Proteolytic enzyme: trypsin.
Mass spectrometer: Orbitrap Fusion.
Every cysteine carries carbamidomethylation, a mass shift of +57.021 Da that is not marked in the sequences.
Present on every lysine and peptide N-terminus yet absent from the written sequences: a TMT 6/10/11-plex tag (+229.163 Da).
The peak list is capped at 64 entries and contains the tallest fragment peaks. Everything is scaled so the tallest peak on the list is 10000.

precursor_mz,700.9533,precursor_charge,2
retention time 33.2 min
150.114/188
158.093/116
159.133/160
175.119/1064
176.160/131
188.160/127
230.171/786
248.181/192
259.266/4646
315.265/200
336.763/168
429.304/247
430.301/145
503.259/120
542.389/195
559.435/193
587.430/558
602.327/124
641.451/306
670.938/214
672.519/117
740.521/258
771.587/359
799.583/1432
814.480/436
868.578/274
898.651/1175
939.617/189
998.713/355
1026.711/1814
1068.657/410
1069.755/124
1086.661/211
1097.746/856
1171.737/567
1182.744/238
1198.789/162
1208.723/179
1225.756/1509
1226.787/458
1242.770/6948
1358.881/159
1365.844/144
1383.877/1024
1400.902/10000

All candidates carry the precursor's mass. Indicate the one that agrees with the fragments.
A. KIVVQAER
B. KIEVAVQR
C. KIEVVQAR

The answer is KIVVQAER, option A. Matched b and y ions: 10 for A, 4 for B and 4 for C.

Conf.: near certain, 99%
Peaks accounted for:
158.093 → y1-NH3
175.119 → y1
230.171 → intact tag
503.259 → y4
559.435 → a1
587.430 → b1
602.327 → y5
672.519 → a2
771.587 → a3
799.583 → b3
814.480 → y7
898.651 → b4
998.713 → a5
1026.711 → b5
1069.755 → a6
1097.746 → b6
1198.789 → a7
1226.787 → b7
1400.902 → prec